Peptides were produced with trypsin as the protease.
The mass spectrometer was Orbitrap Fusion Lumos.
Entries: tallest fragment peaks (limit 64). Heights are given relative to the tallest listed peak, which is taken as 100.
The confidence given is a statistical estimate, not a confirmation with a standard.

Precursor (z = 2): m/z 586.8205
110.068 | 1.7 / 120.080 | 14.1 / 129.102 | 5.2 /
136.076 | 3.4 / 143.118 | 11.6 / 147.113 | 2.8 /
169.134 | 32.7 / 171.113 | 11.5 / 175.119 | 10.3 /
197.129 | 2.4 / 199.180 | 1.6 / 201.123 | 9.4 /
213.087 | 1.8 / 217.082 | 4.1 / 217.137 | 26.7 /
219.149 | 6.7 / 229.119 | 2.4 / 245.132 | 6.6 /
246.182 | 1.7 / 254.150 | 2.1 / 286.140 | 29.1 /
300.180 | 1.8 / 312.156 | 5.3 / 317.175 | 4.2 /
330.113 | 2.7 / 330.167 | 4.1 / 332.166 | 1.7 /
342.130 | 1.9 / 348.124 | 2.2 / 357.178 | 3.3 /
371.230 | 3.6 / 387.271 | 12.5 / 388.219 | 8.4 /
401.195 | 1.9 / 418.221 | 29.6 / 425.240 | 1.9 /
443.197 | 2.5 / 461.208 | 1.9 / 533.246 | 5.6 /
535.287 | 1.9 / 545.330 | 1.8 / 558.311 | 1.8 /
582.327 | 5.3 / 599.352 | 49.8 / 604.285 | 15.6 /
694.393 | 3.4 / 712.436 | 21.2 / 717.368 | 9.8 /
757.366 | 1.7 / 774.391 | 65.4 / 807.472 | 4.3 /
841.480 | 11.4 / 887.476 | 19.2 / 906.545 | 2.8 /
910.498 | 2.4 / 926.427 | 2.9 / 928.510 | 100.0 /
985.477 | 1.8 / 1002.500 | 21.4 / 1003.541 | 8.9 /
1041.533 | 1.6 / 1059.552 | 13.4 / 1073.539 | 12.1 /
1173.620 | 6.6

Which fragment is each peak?
y1 at 175.12, y3 at 387.27, y5 at 599.35, y5 2+ at 300.18, y6 at 712.44, y7 at 841.48, y8 at 928.51, y9 at 1059.55, b2 at 245.13, b3 at 332.17, b4 at 461.21, y5-NH3 at 582.33, y8-H2O at 910.50, y9-H2O at 1041.53, b4-H2O at 443.20, a2 at 217.14, int(PD) at 213.09, int(SE) at 217.08, int(PDV) at 312.16, int(MSE-H2O) at 330.11, int(SEL) at 330.17, int(MSE) at 348.12, int(LPDV) at 425.24

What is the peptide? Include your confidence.
* IMSELPDVIR (confident)
Likely also present: VADIGLADWGR, 2+, precursor 586.81. Ions: b2 at 171.11, b3 at 286.14, y3 at 418.22, y4 at 533.25, y5 at 604.29, y6 at 717.37, y7 at 774.39, y8 at 887.48, y9 at 1002.50, y10 at 1073.54